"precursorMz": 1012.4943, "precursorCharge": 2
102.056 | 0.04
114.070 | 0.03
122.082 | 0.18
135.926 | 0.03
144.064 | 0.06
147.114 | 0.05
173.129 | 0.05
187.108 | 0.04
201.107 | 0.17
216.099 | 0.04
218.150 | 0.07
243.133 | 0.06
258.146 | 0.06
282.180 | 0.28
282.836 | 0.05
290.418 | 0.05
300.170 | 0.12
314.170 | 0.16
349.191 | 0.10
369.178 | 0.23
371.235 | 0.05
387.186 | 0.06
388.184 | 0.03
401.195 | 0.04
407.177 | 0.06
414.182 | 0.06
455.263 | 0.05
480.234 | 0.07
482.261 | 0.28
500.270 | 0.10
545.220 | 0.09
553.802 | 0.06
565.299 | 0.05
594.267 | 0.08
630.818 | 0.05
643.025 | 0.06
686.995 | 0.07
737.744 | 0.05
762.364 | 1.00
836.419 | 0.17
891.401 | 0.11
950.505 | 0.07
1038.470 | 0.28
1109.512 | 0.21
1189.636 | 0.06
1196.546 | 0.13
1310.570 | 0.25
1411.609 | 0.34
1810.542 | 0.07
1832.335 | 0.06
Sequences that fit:
1. LSVAEITNSAFEPANMMAK (confident)
Mods: none
Calculated monoisotopic mass: 2022.9754 Da
Precursor error: -0.7 ppm
Matched intensity: 68%
Order taken from the database: L1-A4, P13-A14
Explained peaks:
mz,ion
102.06,immonium E
147.11,y(1)
173.13,a(2)
187.11,internal SV
216.10,internal TN
218.15,y(2)
243.13,internal EI
258.15,internal SVA
282.18,b(3)-H2O
314.17,internal AEI
349.19,y(3)
371.24,b(4)
387.19,internal SVAE
414.18,internal PANM
480.23,y(4)
482.26,b(5)-H2O
500.27,b(5)
545.22,internal PANMM
594.27,y(5)
762.36,y(7)
891.40,y(8)
1038.47,y(9)
1109.51,y(10)
1196.55,y(11)
1310.57,y(12)
1411.61,y(13)

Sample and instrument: The sample derives from Paramecium tetraurelia. Sample details: material: whole-cell extract; time: beginning of sexual cycle (meiosis); medium: WGP medium, then starved; extract: anti-FLAG immunoprecipitate. Cleaved with trypsin. The data come from Q Exactive.